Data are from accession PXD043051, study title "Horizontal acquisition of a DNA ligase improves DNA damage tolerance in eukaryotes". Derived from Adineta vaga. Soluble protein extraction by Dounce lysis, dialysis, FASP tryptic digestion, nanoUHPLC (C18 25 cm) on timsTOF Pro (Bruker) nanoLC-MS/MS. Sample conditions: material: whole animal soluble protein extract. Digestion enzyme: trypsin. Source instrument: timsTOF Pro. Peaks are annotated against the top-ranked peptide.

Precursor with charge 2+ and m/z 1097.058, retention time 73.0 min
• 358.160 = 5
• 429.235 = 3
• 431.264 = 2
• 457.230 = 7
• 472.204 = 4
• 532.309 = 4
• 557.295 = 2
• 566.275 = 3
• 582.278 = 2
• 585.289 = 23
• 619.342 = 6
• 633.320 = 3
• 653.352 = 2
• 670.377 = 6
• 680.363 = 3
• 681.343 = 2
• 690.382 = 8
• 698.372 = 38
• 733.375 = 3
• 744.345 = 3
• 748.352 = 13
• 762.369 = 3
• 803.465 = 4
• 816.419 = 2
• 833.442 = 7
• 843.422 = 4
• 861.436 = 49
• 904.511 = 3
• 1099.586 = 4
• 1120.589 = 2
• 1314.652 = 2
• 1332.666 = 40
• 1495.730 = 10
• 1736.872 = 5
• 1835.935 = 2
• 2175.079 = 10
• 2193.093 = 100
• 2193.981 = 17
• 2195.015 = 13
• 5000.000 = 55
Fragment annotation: b3 358.160, a4 429.235, y4 431.264, b4 457.230, internal-DEVQ 472.204, y5 532.309, a5 557.295, b5 585.289, y6 619.342, a6 670.377, b6-H2O 680.363, b6-NH3 681.343, y7 690.382, b6 698.372, y8 803.465, a7 833.442, b7-H2O 843.422, b7 861.436, y9 904.511, y11 1120.589, y13-H2O 1314.652, y13 1332.666, y14 1495.730, y16 1736.872, y17 1835.935, parent 2193.093
Assignment: IDEVQLYPDSETLASTINGK (near certain, 99%)
Formula: C95H153N23O36; Monoisotopic mass: 2192.0849 Da; Explained intensity: 72%; Bonds covered: 12 of 19; Precursor neutral mass: 2192.101 Da